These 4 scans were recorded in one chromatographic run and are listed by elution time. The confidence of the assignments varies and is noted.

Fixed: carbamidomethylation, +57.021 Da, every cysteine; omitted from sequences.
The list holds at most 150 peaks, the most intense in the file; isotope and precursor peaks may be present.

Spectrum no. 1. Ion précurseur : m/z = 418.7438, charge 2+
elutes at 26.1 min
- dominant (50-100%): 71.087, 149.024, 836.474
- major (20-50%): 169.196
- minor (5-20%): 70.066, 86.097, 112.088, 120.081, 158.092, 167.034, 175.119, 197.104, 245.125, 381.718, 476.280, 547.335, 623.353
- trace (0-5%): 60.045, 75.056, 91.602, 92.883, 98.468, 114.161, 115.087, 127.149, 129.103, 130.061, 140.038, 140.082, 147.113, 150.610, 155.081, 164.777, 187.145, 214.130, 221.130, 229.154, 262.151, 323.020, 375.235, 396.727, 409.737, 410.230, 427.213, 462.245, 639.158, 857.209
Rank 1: GRFTISR, likely, 80% or GRFTLSR, unlikely, 20%
The I/L forms fit the peaks equally well.
Neutral mass: 835.473 Da
Annotation (best match): 836.474 (p), 623.353 (y5), 175.119 (y1), 197.104 (b2-NH3), 86.097 (immonium L/I), 120.081 (immonium F), 476.280 (y4), 245.125 (y2-NH3), 158.092 (y1-NH3), 112.088 (immonium R-NH3), 381.718 (y6-NH3++), 462.245 (b4), 375.235 (y3), 410.230 (p-NH3++), 214.130 (b2), 409.737 (p-H2O++), 262.151 (y2), 60.045 (immonium S)

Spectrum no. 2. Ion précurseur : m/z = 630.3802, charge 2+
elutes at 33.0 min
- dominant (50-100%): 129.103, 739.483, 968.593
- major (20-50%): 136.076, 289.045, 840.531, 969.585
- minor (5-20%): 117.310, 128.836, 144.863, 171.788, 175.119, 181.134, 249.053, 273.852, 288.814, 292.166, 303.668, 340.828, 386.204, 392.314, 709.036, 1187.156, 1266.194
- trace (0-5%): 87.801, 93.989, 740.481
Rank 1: YKQTPALVALR, probable, 90%
Cleavages seen: 4 of 10 | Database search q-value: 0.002 | Neutral mass: 1258.746 Da | Order taken from the database: Y1-K2, P5-L10
Annotation: 739.483 (y7), 968.593 (y9), 840.531 (y8), 136.076 (immonium Y), 175.119 (y1), 292.166 (b2), 740.481 (y7 isotope)

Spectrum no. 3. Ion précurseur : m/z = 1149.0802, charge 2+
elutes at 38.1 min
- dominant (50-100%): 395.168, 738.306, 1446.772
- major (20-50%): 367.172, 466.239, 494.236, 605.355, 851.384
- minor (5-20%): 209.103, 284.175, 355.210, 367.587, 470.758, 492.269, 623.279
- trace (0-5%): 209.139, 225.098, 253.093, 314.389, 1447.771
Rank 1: AADHVEDLPGALSTLSDLHAHK, probable, 90%
Cleavages seen: 9 of 21 | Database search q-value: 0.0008 | Neutral mass: 2296.146 Da | Order taken from the database: A1-H4, P9-D17, H21-K22
Annotation: 1446.772 (y14), 738.306 (b7), 395.168 (b4), 851.384 (b8), 466.239 (a5), 494.236 (b5), 367.172 (a4), 605.355 (y5), 209.103 (int. HA), 623.279 (b6), 284.175 (y2), 492.269 (y4), 355.210 (y3), 253.093 (int. DH), 225.098 (int. DH-CO), 1447.771 (y14 isotope)

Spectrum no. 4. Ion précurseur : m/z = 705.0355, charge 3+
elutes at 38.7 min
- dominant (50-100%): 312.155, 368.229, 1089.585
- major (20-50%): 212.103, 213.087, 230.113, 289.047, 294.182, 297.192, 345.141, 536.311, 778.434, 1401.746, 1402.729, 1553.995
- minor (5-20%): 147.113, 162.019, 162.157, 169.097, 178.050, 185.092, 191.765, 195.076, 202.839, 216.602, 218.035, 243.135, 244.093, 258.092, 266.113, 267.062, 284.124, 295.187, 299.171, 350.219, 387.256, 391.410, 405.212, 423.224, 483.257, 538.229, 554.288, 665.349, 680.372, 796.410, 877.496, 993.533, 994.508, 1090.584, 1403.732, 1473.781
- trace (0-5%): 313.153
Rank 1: TQDPAKAPNTPDVLEIEFK, confident, 99%
Cleavages seen: 12 of 18 | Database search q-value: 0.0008 | Neutral mass: 2112.085 Da | Order taken from the database: T1-Q2, P4-A7, N9-T10, P11-D12
Annotation: 1089.585 (y9), 312.155 (int. PDV), 368.229 (int. PAKA), 213.087 (b2-NH3), 230.113 (b2), 294.182 (y2), 536.311 (y4), 345.141 (b3), 297.192 (int. PAK), 212.103 (b2-H2O), 1401.746 (y12), 778.434 (y6), 877.496 (y7), 405.212 (b8++), 243.135 (int. LE), 1090.584 (y9 isotope), 665.349 (y5), 423.224 (y3), 284.124 (int. DPA), 147.113 (y1), 244.093 (int. QD), 169.097 (int. PA), 295.187 (y2 isotope), 313.153 (int. PNT)

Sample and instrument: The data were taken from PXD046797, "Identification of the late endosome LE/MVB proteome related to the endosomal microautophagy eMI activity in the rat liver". Sample: Rattus norvegicus. Experimental condition: material: liver subcellular fraction; extract: co-immunoprecipitation. Proteolytic enzyme: trypsin.